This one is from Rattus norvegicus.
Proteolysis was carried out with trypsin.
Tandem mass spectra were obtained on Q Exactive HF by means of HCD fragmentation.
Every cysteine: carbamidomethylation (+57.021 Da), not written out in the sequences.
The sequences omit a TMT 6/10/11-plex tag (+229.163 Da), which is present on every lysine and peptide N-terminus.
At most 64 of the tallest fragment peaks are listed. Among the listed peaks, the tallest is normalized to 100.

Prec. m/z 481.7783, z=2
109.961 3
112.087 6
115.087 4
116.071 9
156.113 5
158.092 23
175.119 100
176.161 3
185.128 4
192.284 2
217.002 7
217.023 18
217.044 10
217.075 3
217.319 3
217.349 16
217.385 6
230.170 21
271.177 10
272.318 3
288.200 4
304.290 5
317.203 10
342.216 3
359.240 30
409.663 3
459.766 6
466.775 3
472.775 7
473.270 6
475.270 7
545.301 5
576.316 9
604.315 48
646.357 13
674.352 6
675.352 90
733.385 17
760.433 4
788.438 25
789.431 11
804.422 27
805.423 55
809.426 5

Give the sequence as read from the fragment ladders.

A neutral mass of 961.542 Da follows from the precursor at m/z 481.7783 with charge 2+.

y ions: C-terminus first, starting mass water plus a proton (19.018):
y1 175.119: +156.101 = R
y2 288.200: +113.081 = L/I
y3 359.240: +71.040 = A
y ion 545.301: +186.061 = a gap that may be W, or A + D, or E + G (this step gives no order)
y ion 646.357: +101.056 = T
What is left from the last y ion to MH+: 316.19 = S with the terminal +229.16

The b series goes from the N-terminus, and its starting value is a proton (1.007):
b1 317.203: +316.196 = S with the terminal +229.16
b3 475.270: +158.067 = a gap that may be A + S, or G + T (this step gives no order)
b4 604.315: +129.045 = E
b5 675.352: +71.037 = A
b6 788.438: +113.086 = L/I
What is left from the last b ion to MH+ less water: 156.10 = R

Between the cleavages of b 475.270 and y 545.301, by the precursor mass: 57.01 = G

The match is the peptide STGEAIR. Its calculated mass is 961.540 Da. The masses do not tell L from I, so that choice is not read from the ladders.

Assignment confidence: very likely, 95%
Peak identities:
175.12 y1
675.35 b5
604.32 b4
359.24 y3
788.44 b6
158.09 y1-17
230.17 cleaved tag
646.36 y6
271.18 y2-17
317.20 b1
576.32 a4
475.27 b3
472.78 p-18(2+)
473.27 p-17(2+)
112.09 Imm-R-17
545.30 y5
185.13 internal-AI
288.20 y2
342.22 y3-17